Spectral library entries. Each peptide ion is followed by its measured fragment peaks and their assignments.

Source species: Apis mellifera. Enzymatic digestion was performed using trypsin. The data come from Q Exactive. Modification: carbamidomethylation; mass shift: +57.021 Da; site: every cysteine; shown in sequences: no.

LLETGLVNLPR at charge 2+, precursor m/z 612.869
110.0716	334	?
120.0810	679	?
129.1022	450	?
130.0860	124	?
136.0753	363	?
141.1024	54	?
147.1126	224	?
149.0446	78	?
167.0548	54	?
169.1334	72	?
173.1283	190	?
175.1185	218	y1
185.1645	214	?
199.1810	285	a2
200.1384	69	?
200.7761	512	?
200.7979	87	?
201.1234	90	?
204.1338	247	?
213.1588	89	?
215.1390	56	?
217.1333	72	?
219.1123	160	?
227.1751	72	b2
228.1350	72	?
237.1229	59	?
239.0944	180	?
249.1599	62	?
255.1435	74	y2-NH3
267.1150	83	?
267.1489	219	?
272.1705	72	y2
283.0498	60	?
283.1401	72	?
285.0095	272	?
286.0081	120	?
295.1414	136	?
299.0612	202	?
301.0578	81	?
301.1501	173	?
318.1768	311	?
355.0689	751	?
357.0669	999	?
417.0327	66	?
428.3146	87	?
441.1609	77	?
446.3241	265	?
448.2173	94	?
465.2410	69	?
478.2193	61	?
481.1768	63	?
489.2495	96	?
499.2973	102	y4
573.0050	285	?
591.3025	64	?
595.3786	55	?
598.3621	88	y5
662.3503	62	?
663.3237	67	?
768.4731	208	y7
869.5085	357	y8
879.4771	91	?
929.5433	94	?
998.5535	432	y9
Conf.: secure